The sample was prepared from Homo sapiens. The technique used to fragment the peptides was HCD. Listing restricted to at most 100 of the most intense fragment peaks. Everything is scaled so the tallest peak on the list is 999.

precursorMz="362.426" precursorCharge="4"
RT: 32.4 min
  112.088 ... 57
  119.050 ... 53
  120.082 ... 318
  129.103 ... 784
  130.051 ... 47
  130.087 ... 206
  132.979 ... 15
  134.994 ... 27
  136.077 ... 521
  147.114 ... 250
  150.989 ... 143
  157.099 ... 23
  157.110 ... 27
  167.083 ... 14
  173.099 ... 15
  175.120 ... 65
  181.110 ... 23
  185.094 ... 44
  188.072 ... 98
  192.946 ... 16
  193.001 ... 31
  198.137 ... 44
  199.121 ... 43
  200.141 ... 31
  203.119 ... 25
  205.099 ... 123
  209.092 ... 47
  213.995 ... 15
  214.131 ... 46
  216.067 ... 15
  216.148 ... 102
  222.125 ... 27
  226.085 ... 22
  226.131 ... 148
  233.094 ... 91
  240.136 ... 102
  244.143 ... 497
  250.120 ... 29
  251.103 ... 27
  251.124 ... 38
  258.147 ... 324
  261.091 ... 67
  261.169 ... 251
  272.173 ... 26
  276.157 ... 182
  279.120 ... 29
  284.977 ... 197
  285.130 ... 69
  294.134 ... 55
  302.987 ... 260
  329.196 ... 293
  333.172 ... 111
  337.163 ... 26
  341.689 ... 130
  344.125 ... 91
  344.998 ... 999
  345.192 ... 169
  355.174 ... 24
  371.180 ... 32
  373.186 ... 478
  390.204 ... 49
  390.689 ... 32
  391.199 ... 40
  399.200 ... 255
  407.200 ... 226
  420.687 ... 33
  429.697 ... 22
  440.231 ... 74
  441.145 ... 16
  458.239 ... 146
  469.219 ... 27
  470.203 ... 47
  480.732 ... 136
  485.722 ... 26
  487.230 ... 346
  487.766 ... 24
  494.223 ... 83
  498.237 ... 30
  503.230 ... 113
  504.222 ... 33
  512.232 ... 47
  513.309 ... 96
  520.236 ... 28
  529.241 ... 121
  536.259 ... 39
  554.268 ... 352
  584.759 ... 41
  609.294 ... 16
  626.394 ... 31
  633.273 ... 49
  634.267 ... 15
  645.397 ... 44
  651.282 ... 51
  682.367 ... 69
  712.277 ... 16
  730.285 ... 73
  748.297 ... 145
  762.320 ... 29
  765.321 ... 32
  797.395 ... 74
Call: RSENYDKFMEK (near certain, 99%)
Chemical formula: C62H95N17O21S; Theoretical neutral mass: 1445.6609 Da; Intensity explained: 58%; Bonds covered: 9 of 10; Neutral mass: 1445.675 Da
Assigned peaks: 112.09 = immonium R-NH3 | 120.08 = immonium F | 129.10 = y1-H2O | 130.09 = y1-NH3 | 136.08 = immonium Y | 147.11 = y1 | 216.15 = a2 | 226.13 = b2-H2O | 244.14 = b2 | 251.12 = internal-FM-CO | 258.15 = y2-H2O | 261.09 = internal-ME | 276.16 = y2 | 279.12 = internal-FM | 333.17 = y5-NH3^2 | 341.69 = y5^2 | 345.19 = a3 | 355.17 = b3-H2O | 373.19 = b3 | 390.69 = y6-NH3^2 | 391.20 = internal-DKF | 399.20 = y6^2 | 407.20 = y3 | 469.22 = b4-H2O | 470.20 = b4-NH3 | 480.73 = y7^2 | 487.23 = b4 | 512.23 = b8-NH3^2 | 529.24 = y8-NH3^2 | 536.26 = y4-H2O | 554.27 = y4 | 633.27 = b5-NH3 | 682.37 = y5 | 748.30 = b6-NH3 | 765.32 = b6 | 797.40 = y6